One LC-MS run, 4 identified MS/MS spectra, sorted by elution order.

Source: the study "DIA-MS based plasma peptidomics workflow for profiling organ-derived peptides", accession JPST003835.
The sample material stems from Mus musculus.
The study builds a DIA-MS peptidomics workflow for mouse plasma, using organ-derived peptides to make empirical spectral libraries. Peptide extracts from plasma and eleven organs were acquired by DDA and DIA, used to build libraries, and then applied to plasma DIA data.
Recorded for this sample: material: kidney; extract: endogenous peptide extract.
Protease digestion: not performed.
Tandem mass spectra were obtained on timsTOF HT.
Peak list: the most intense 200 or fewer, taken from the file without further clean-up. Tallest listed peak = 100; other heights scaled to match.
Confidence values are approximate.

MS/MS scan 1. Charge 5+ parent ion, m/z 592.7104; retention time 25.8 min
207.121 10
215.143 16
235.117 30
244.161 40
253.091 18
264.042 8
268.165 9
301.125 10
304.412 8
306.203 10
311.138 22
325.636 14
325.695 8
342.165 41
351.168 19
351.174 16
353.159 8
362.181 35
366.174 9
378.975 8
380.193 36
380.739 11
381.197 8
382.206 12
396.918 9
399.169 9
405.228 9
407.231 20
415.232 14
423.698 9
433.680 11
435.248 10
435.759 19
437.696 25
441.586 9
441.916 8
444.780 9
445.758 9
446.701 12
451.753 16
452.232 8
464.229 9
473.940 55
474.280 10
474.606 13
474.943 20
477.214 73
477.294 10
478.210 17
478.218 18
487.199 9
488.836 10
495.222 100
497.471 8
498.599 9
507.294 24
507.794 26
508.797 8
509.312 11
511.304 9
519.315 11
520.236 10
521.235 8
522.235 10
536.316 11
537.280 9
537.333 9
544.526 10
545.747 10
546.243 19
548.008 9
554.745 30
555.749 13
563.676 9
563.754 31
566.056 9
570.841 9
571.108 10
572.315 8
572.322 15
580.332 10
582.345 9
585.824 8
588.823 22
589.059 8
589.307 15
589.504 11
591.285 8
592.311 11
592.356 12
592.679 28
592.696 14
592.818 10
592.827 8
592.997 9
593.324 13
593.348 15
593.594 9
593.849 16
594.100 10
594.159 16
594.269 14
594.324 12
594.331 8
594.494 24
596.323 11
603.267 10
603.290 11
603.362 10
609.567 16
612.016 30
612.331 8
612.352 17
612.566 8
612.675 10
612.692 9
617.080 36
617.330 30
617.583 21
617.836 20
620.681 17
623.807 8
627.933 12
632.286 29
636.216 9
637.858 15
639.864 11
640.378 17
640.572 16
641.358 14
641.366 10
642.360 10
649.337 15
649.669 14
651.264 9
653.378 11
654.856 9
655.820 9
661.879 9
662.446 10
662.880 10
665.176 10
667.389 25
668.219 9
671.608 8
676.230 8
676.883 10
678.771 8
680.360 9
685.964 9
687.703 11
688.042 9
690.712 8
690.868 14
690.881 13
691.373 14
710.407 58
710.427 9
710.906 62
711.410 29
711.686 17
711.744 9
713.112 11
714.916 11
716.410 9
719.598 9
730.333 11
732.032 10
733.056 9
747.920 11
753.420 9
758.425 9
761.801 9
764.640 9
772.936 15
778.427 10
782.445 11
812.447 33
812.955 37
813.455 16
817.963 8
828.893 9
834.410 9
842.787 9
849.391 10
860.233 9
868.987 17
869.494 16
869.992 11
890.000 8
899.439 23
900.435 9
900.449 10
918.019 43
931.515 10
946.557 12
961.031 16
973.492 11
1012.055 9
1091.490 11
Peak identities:
* 215.143 = a2
* 244.161 = y2
* 268.165 = int. PIG
* 362.181 = b3-H2O
* 380.193 = b3
* 381.197 = b3 iso1
* 407.231 = y3
* 415.232 = int. PIGF
* 437.696 = b7-H2O^2
* 441.586 = y10^3
* 446.701 = b7^2
* 473.940 = y11^3
* 477.214 = b4-H2O
* 478.218 = b4-H2O iso1
* 495.222 = b4
* 519.315 = int. PHKR
* 520.236 = b8^2
* 554.745 = b9-H2O^2
* 563.754 = b9^2
* 589.307 = p-NH3^5
* 589.504 = p-NH3^5 iso1
* 603.267 = b10-H2O^2
* 612.016 = y15^3
* 612.352 = y15^3 iso1
* 612.692 = y15^3 iso2
* 632.286 = int. PHYFS
* 653.378 = y10-NH3^2
* 661.879 = y10^2
* 667.389 = y5
* 710.407 = y11^2
* 710.906 = y11^2 iso1
* 711.410 = y11^2 iso2
* 812.447 = y13^2
* 812.955 = y13^2 iso1
* 813.455 = y13^2 iso2
* 868.987 = y14^2
* 869.494 = y14^2 iso1
* 869.992 = y14^2 iso2
* 961.031 = y16^2
Likeliest peptide: ELHDPHYFSPIGFPHKRPHFLYPK
Reliability: highly likely
Alternatives: -
Elemental formula: C144H199N37O32
Monoisotopic mass: 2958.5082 Da
Precursor mass error: +2.5 ppm
Precursor neutral mass: 2958.516 Da

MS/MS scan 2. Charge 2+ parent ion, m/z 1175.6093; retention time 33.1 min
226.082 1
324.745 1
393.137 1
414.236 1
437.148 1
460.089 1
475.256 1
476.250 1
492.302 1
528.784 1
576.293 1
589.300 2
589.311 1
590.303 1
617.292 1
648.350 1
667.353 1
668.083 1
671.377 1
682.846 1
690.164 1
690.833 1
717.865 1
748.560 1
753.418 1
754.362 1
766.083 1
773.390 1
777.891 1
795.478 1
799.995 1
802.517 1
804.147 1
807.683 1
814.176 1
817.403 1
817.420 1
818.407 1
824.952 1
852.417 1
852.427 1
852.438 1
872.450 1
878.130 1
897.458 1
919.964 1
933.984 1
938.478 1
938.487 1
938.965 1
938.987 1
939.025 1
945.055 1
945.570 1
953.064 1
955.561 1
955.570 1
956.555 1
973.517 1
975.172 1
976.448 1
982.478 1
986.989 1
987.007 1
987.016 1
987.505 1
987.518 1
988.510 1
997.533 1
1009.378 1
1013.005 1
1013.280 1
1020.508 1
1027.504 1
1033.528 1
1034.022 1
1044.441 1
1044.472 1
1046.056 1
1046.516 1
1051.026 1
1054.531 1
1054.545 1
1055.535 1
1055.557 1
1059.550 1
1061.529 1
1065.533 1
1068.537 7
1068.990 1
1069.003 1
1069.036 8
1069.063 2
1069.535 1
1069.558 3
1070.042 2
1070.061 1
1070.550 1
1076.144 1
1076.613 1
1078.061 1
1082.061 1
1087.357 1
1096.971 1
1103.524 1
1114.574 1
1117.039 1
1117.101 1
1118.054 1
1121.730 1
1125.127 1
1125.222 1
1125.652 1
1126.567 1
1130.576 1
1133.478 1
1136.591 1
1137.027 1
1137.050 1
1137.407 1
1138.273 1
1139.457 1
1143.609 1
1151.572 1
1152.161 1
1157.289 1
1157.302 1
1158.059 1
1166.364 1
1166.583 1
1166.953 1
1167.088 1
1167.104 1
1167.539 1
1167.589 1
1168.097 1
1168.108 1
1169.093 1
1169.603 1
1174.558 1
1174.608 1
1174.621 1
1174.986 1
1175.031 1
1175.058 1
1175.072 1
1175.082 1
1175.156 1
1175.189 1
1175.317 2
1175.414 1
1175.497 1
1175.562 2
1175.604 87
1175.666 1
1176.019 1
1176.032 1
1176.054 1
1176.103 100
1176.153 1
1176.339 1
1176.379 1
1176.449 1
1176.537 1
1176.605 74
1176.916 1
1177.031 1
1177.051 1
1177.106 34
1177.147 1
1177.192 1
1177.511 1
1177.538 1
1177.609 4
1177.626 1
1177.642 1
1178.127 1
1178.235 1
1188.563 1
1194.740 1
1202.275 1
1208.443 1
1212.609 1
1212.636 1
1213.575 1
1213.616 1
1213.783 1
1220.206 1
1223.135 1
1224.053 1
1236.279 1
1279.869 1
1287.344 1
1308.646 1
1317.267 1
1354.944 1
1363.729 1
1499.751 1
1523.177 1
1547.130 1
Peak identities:
* 475.256 = y4
* 589.300 = y5
* 590.303 = y5 iso1
* 648.350 = b6-H2O
* 717.865 = b16^2
* 817.403 = y7
* 818.407 = y7 iso1
* 852.417 = b8
* 872.450 = b19-H2O^2
* 938.478 = b20^2
* 938.987 = b20^2 iso1
* 987.016 = b21^2
* 987.505 = y9
* 987.518 = b21^2 iso1
* 988.510 = y9 iso1
* 1059.550 = b22-H2O^2
* 1065.533 = b11
* 1068.537 = b22^2
* 1069.036 = b22^2 iso1
* 1069.535 = b22^2 iso2
* 1126.567 = y11-NH3
* 1143.609 = y11
* 1166.583 = p-H2O^2
* 1167.088 = p-H2O^2 iso1
* 1167.104 = p-NH3^2
* 1167.589 = p-H2O^2 iso2
* 1168.097 = p-H2O^2 iso3
* 1175.604 = p^2
Likeliest peptide: TKAVEHADGGVAAGVAVLDNPYPV
Reliability: highly likely
Alternatives: -
Elemental formula: C104H164N28O34
Monoisotopic mass: 2349.1965 Da
Precursor mass error: +3.2 ppm
Precursor neutral mass: 2349.204 Da

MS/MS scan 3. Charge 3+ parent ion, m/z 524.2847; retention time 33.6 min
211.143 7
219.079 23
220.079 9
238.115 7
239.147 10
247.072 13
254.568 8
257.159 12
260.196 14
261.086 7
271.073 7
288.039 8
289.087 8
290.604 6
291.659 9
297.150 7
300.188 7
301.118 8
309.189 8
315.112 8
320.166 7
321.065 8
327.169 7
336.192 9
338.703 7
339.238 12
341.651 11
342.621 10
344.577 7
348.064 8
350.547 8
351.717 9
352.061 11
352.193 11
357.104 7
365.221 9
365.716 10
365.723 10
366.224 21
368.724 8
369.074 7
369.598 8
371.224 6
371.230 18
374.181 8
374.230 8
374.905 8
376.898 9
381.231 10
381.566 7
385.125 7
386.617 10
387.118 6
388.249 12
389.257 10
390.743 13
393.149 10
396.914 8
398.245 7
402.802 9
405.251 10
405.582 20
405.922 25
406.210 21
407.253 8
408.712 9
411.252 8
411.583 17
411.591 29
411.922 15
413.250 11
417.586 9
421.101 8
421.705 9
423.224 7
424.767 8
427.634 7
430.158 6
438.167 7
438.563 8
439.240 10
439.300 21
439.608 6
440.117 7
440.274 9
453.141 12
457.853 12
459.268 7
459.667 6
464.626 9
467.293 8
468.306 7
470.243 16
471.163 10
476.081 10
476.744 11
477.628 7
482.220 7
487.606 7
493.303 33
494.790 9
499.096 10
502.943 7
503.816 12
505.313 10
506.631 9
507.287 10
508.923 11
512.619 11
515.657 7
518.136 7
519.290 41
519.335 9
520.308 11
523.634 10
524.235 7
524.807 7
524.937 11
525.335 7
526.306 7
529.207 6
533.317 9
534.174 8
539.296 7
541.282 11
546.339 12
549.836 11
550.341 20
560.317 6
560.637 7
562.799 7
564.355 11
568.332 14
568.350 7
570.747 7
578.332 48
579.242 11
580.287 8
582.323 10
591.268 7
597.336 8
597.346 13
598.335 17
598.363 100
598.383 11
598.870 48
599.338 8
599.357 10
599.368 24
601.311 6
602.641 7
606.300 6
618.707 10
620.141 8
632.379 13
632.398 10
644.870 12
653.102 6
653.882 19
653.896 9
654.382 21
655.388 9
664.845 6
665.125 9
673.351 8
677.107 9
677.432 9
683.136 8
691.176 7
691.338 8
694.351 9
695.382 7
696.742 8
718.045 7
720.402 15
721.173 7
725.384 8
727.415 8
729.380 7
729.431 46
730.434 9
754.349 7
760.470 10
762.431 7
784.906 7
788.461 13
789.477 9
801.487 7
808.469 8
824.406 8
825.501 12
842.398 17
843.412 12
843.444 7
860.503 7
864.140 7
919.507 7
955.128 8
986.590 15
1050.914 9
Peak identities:
* 219.079 = a2
* 247.072 = b2
* 257.159 = int. KGA
* 260.196 = y2
* 339.238 = int. PLK
* 365.221 = y6^2
* 371.230 = y3-NH3
* 388.249 = y3
* 421.705 = b8^2
* 467.293 = int. PLKGA
* 470.243 = b9^2
* 493.303 = y9^2
* 519.290 = y4
* 549.836 = y10^2
* 598.335 = int. PLMQK
* 598.363 = y11^2
* 598.870 = y11^2 iso1
* 599.368 = y11^2 iso2
* 632.379 = y5
* 653.882 = y12-H2O^2
* 654.382 = y12-NH3^2
* 729.431 = y6
* 730.434 = y6 iso1
* 754.349 = b7-NH3
* 824.406 = b8-H2O
* 842.398 = b8
Likeliest peptide: DMEPLKGAPLMQKI
Reliability: almost certain
Alternatives: -
Elemental formula: C69H119N17O20S2
Monoisotopic mass: 1569.8259 Da
Precursor mass error: +4.1 ppm
Precursor neutral mass: 1569.832 Da

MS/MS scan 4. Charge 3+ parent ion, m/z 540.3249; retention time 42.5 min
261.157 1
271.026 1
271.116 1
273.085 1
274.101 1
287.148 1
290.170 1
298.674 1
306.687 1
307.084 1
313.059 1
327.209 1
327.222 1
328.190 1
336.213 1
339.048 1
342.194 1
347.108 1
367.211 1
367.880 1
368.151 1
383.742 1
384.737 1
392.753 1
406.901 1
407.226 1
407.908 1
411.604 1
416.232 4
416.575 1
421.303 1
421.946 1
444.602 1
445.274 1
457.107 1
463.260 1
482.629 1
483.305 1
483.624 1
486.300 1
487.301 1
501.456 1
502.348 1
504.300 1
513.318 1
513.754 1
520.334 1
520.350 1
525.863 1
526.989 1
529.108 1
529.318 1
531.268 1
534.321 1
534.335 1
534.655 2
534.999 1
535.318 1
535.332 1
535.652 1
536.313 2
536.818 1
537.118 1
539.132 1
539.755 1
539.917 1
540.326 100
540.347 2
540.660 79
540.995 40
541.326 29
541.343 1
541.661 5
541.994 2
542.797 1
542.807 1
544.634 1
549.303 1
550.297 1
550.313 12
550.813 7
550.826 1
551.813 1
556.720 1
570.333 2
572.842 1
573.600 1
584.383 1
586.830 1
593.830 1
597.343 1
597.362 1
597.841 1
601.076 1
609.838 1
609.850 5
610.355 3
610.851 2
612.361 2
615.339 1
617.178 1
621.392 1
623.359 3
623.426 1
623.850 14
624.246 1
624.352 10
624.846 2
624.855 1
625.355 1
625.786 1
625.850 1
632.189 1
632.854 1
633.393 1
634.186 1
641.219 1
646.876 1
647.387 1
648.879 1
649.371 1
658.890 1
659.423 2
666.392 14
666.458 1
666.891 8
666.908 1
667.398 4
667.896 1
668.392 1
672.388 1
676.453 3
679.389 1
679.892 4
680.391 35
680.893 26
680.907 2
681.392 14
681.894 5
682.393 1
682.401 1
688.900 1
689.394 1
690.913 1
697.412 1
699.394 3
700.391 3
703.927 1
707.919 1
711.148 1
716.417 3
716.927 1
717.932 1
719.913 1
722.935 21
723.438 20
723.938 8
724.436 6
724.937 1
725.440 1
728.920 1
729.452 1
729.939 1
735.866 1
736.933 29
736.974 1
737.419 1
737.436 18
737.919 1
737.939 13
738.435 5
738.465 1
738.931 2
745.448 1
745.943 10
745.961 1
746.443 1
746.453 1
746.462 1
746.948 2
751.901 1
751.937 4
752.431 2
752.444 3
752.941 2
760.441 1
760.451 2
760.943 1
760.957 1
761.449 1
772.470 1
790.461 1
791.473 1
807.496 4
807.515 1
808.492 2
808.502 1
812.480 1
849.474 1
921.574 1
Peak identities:
* 306.687 = b5^2
* 463.260 = b8-H2O^2
* 483.624 = y11^3
* 520.350 = y4
* 534.321 = p-H2O^3
* 534.655 = p-NH3^3
* 540.326 = p^3
* 540.660 = p^3 iso1
* 540.995 = p^3 iso2
* 541.326 = p^3 iso3
* 550.313 = b9^2
* 550.813 = b9^2 iso1
* 597.343 = y9^2
* 597.841 = y9^2 iso1
* 612.361 = b5
* 615.339 = b10-NH3^2
* 623.850 = b10^2
* 624.352 = b10^2 iso1
* 624.855 = b10^2 iso2
* 625.355 = b10^2 iso3
* 646.876 = y10^2
* 659.423 = y5-NH3
* 676.453 = y5
* 680.391 = b11^2
* 680.893 = b11^2 iso1
* 681.392 = b11^2 iso2
* 681.894 = b11^2 iso3
* 699.394 = b6
* 716.417 = y11-NH3^2
* 736.933 = b12^2
* 737.436 = b12^2 iso1
* 737.939 = b12^2 iso2
* 738.435 = b12^2 iso3
* 751.937 = y12-NH3^2
* 752.444 = y12-NH3^2 iso1
* 752.941 = y12-NH3^2 iso2
* 760.451 = y12^2
* 760.957 = y12^2 iso1
* 790.461 = y6-NH3
* 807.496 = y6
* 808.492 = y6 iso1
* 808.502 = y6 iso1
* 812.480 = b7
Likeliest peptide: VARVWSLMRFLIK
Reliability: almost certain
Alternatives: -
Elemental formula: C77H127N21O15S
Monoisotopic mass: 1617.9541 Da
Precursor mass error: -0.8 ppm
Precursor neutral mass: 1617.953 Da